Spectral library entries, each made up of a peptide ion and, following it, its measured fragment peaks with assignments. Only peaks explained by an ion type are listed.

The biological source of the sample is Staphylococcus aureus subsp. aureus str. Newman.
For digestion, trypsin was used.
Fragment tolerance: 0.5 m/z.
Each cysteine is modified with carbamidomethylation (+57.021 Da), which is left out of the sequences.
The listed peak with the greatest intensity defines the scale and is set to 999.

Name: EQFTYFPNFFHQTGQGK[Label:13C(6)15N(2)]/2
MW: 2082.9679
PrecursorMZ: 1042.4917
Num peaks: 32
397.24 27 y4
405.22 11 b3
488.27 47 b4-H2O
498.23 40 y5
506.18 25 b4
609.39 23 y6-NH3
626.40 21 y6
651.33 64 b5-H2O
669.21 31 b5
763.39 90 y7
789.96 32 y13²⁺
798.40 106 b6-H2O
816.30 57 b6
840.34 101 y14²⁺
910.55 123 y8
913.97 191 y15²⁺
1057.60 68 y9
1156.71 37 b9-H2O
1171.63 36 y10
1250.63 49 y11-H2O
1251.71 93 y11-NH3
1268.69 999 y11
1269.64 77 y11 M+1
1397.78 25 y12-H2O
1398.82 40 y12-NH3
1415.79 436 y12
1416.85 32 y12 M+1
1458.71 22 b11
1578.91 89 y13
1669.90 39 b13-H2O
1680.00 30 y14
1687.92 22 b13
Chance of being right: 0.99

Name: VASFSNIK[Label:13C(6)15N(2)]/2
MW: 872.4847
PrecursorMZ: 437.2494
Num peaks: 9
143.12 54 a2
171.13 91 b2
343.18 113 y6-H2O²⁺
428.20 999 p-H2O²⁺
469.20 39 y4
616.39 47 y5
702.39 57 b7-NH3
703.47 596 y6
774.52 41 y7
Chance of being right: 0.99